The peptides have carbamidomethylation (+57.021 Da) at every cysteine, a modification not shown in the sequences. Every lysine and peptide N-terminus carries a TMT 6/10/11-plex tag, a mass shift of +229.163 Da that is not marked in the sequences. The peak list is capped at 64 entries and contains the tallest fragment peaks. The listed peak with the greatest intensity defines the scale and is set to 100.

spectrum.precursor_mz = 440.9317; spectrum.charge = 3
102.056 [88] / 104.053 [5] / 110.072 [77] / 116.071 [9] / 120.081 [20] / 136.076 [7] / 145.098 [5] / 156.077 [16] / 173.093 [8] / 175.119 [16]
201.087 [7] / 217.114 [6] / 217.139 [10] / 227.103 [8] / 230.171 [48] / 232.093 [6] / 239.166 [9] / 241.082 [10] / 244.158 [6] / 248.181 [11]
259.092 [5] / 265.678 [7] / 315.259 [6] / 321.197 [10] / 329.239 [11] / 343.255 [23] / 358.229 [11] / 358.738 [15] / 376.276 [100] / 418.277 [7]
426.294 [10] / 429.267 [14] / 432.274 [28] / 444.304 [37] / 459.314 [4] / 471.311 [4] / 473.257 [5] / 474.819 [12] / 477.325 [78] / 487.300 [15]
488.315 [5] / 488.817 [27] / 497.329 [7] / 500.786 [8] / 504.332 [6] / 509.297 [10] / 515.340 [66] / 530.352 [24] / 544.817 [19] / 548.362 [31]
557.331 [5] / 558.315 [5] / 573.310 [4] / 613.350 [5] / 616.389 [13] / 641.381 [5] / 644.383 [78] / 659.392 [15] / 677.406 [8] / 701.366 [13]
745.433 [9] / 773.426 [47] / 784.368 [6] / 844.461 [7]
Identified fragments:
* 376.276 = y1 +K
* 477.325 = y2 +T
* 239.166 = y2++
* 548.362 = y3 +A
* 677.406 = y4 +E
* 343.255 = b1 +I
* 444.304 = b2 +T
* 515.340 = b3 +A
* 644.383 = b4 +E
* 773.426 = b5 +E
* 844.461 = b6 +A
* 459.314 = y2-H2O
* 530.352 = y3-H2O
* 265.678 = y3-H2O++
* 659.392 = y4-H2O
* 426.294 = b2-H2O
* 497.329 = b3-H2O
* 315.259 = a1
* 616.389 = a4
* 745.433 = a5
* 145.098 = int. TA-CO
* 173.093 = int. TA
* 201.087 = int. AE
* 241.082 = int. EE-H2O
* 259.092 = int. EE
* 102.056 = immonium E
* 230.171 = tag ion
Best hit: ITAEEATK
Certainty: 99%
Not ruled out: none in contention
PTMs: only the fixed ones
Elemental formula: C52[13C]8H103N11[15N]2O19
Share of listed intensity explained: 63%
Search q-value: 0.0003
Protein: ATP-dependent 6-phosphofructokinase (Pfkm, A0A0G2KBC7)
Residues: 216-223
Protein's organism: Rattus norvegicus

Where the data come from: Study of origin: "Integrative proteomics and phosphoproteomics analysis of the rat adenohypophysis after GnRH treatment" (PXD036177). The analysed material came from Rattus norvegicus. Recorded for this sample: material: adenohypophysis; multiplexed conditions: negative control and GnRH (gonadorelin) treated. Digested with trypsin. Setup: Q Exactive HF, HCD.